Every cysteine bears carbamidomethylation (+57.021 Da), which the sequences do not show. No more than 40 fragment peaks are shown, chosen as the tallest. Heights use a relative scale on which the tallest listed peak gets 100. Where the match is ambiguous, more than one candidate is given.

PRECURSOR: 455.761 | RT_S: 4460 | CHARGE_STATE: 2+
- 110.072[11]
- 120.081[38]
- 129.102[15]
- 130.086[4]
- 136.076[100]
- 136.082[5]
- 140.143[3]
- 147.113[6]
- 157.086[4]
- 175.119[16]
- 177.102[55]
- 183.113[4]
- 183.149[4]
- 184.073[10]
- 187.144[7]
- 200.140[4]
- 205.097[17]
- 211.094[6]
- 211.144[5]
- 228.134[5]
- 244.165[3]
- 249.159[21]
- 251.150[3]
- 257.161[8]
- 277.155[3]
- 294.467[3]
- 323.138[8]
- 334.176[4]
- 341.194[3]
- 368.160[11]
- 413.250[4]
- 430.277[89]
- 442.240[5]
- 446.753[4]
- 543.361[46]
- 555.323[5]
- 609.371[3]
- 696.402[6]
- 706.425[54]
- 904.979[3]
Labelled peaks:
- y1, 175.119
- y4, 430.277
- y5, 543.361
- y6, 706.425
- b2, 205.097
- b3, 368.160
- y2-NH3, 257.161
- y4-NH3, 413.250
- a2, 177.102
- prec-H2O++, 446.753
- internal YL-CO, 249.159
- internal YL, 277.155
- internal YLG, 334.176
- F immonium, 120.081
- Y immonium, 136.076
Best hit: GFYLGVVR
Estimated confidence: probable
Intensity explained: 78%; Cleavages seen: 4 of 7; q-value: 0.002; Protein match: Uncharacterized conserved protein (A0A0F7SJI9); Residues: 364-371

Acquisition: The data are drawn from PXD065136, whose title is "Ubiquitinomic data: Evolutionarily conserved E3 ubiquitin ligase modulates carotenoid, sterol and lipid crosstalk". Taxonomy: Phaffia rhodozyma. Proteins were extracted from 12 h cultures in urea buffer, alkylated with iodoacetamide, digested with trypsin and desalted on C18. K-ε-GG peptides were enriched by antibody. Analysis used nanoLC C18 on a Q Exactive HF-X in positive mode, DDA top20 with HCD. Recorded for this sample: strain: CBS 6938; genotype: wild type; material: cells; time: 12 h culture; extract: K-ε-GG ubiquitin remnant peptide enrichment. The sample was digested using trypsin. Instrument: Q Exactive HF-X (fragmentation by HCD).